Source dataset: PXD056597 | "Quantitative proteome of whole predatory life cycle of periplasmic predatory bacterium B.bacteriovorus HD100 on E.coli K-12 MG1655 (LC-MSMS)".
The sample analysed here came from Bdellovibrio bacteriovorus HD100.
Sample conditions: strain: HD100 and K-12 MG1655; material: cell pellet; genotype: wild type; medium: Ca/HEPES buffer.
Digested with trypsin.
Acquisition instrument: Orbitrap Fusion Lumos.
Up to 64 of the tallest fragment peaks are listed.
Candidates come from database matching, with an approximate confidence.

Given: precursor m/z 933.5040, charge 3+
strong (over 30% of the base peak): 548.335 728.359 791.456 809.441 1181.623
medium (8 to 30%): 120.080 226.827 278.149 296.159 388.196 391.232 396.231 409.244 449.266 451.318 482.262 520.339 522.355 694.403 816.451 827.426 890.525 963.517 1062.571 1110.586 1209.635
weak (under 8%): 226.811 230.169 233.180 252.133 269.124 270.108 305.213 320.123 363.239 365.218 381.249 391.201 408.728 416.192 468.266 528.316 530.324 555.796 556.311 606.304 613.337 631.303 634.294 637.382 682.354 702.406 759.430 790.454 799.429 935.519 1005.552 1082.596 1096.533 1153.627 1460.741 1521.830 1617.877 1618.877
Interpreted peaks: 451.318 (y1), 522.355 (y2), 637.382 (y3), 694.403 (y4), 791.456 (y5), 396.231 (y5(2+)), 890.525 (y6), 1005.552 (y7), 1062.571 (y8), 1209.635 (y9), 1617.877 (y13), 809.441 (y13(2+)), 449.266 (b2), 548.335 (b3), 702.406 (b5), 759.430 (b6), 816.451 (b7), 963.517 (b8), 1110.586 (b9), 1181.623 (b10), 530.324 (b3-H2O), 520.339 (a3), 935.519 (a8), 1082.596 (a9), 1153.627 (a10), 269.124 (int. PGGG), 270.108 (int. PGD), 278.149 (int. PPT-H2O), 296.159 (int. PPT), 320.123 (int. FGD), 409.244 (int. PPTI), 416.192 (int. PGGGF), 556.311 (int. PPTIF), 631.303 (int. PTIFGD), 120.080 (imm F), 305.213 (tag ion), 1618.877 (y13+i)
ID: (tmtpro)-GSVPGGGFFAPPTIFGDVPGDAK(tmtpro)
Est. probability: 99%
Mods: a TMTpro tag on the N-terminus and a TMTpro tag on K23; Calculated mass: 2797.4936 Da; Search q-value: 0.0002; From protein: L-glutamate gamma-semialdehyde dehydrogenase (putA, Q6MNK1); Location: 846-868; Measured neutral mass: 2797.490 Da